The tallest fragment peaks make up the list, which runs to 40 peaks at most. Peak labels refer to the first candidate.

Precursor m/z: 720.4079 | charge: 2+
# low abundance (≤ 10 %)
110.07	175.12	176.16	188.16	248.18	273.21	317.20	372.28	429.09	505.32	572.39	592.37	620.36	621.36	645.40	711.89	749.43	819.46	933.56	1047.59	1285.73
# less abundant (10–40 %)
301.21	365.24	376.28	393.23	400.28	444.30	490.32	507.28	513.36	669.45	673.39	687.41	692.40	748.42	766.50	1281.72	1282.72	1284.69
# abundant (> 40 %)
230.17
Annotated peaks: 230.17 is cleaved tag, 365.24 is a1, 376.28 is y1, 393.23 is b1, 490.32 is y2, 507.28 is b2, 592.37 is a3, 620.36 is b3, 621.36 is y3, 692.40 is y4, 711.89 is p-17^2+, 748.42 is b4, 819.46 is b5, 1047.59 is y7
Top hit: (tmt)-YNLQAMNK(tmt) - almost certain
Modified residues: a TMT 6/10/11-plex tag on the N-terminus and a TMT 6/10/11-plex tag on K8
Molecular formula: C58[13C]8H108N14[15N]2O17S
Bonds covered: 7 of 7
From protein: Myb-binding protein 1A (Mybbp1a, O35821)
Location: 117-124
Order taken from the database: none

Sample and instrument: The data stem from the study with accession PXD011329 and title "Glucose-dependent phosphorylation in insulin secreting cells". Sample species: Rattus norvegicus. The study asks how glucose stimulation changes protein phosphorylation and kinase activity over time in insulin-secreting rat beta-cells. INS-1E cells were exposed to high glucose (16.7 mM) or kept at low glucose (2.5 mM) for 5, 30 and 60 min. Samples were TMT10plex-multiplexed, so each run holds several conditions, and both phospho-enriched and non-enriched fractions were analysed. Protein cleavage by trypsin. The mass spectrometer was LTQ Orbitrap Elite.